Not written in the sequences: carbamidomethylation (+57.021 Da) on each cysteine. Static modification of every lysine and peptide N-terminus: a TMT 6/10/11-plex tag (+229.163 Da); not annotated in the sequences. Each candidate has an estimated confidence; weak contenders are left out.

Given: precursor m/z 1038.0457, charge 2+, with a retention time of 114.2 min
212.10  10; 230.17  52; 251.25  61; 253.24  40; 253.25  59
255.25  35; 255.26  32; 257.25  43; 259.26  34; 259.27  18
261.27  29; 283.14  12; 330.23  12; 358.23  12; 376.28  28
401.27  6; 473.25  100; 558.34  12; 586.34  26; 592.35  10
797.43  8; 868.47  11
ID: QDLPNAMNAAEVTDK (99%)
Modifications: only the fixed ones
Formula: C82[13C]8H149N21[15N]2O30S
Precursor error: -0.1 ppm
From protein: ADP-ribosylation factor (MGAL_10B071477, A0A8B6D2T4)
Location: 128-142
Taxon: Mytilus galloprovincialis
Order not shown by the fragments: P4-N5, M7-V12, T13-D14
Peak assignments: 376.28 is y1 +K | 592.35 is y3 +TD | 358.23 is b1 +Q | 473.25 is b2 +D | 586.34 is b3 +L | 797.43 is b5 +PN | 868.47 is b6 +A | 330.23 is a1 | 558.34 is a3 | 283.14 is internal PNA | 230.17 is intact tag

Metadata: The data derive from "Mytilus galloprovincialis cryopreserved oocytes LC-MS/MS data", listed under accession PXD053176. The analysed material came from Mytilus galloprovincialis. Sample conditions: material: oocytes; multiplexed conditions: seawater control, DMSO 1.5 M, ethylene glycol 1.5 M, each cryoprotectant with flash freezing or monitored slow freezing; fraction: 3. Digested with trypsin. Spectra were acquired on LTQ Orbitrap Elite.